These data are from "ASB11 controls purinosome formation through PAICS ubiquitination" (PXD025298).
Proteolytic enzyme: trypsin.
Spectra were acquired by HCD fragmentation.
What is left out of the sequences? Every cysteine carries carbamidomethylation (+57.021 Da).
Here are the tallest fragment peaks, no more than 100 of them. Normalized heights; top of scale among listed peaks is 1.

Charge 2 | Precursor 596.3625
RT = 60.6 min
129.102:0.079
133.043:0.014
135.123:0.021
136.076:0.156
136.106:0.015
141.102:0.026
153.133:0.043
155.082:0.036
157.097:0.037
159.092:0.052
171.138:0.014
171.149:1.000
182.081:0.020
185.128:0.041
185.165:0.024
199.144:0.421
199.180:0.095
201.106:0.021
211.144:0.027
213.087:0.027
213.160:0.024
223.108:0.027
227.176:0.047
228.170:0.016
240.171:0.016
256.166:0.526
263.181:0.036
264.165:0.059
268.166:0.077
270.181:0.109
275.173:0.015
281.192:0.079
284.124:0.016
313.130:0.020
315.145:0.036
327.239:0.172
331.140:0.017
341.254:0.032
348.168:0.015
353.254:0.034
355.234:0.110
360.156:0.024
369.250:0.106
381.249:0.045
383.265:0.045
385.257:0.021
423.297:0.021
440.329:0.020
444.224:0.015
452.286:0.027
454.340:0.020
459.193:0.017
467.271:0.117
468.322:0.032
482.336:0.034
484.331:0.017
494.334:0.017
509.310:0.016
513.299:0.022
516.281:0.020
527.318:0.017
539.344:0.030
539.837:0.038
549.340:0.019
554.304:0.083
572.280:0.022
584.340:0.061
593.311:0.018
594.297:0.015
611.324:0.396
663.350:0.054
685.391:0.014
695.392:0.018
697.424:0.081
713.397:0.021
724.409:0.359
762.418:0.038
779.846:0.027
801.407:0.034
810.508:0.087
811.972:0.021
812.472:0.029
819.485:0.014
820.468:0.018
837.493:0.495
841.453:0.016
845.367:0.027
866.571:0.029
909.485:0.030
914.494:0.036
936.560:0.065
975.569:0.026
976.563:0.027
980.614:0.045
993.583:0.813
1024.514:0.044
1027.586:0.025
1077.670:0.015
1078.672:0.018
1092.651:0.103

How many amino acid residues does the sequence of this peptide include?
11 residues in total.

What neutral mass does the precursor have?
The calculation (m/z − 1.00728) × 2 returns 1190.710 Da.

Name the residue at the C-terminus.
Lysine (K).

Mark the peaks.
153.133 = y1 +K[+6.0201], 281.192 = y2 +Q, 467.271 = y3 +W, 554.304 = y4 +S, 611.324 = y5 +G, 724.409 = y6 +L, 837.493 = y7 +L, 936.560 = y8 +V, 993.583 = y9 +G, 1092.651 = y10 +V, 199.144 = b2 +VV, 256.166 = b3 +G, 355.234 = b4 +V, 468.322 = b5 +L, 135.123 = y1-H2O, 136.106 = y1-NH3, 263.181 = y2-H2O, 264.165 = y2-NH3, 593.311 = y5-H2O, 594.297 = y5-NH3, 819.485 = y7-H2O, 820.468 = y7-NH3, 975.569 = y9-H2O, 976.563 = y9-NH3, 171.149 = a2, 228.170 = a3, 327.239 = a4, 440.329 = a5, 129.102 = VG-CO internal, 157.097 = VG internal, 185.165 = VL-CO internal, 199.180 = LL-CO internal, 213.160 = VL internal, 227.176 = LL internal, 270.181 = GVL internal, 313.130 = GSW-H2O internal, 315.145 = WQ internal, 331.140 = GSW internal, 369.250 = VGVL internal, 383.265 = GVLL internal, 444.224 = LGSW internal, 459.193 = GSWQ internal, 159.092 = imm(W)

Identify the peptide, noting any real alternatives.
VVGVLLGSWQK[+6.0201]
Estimated probability: 99%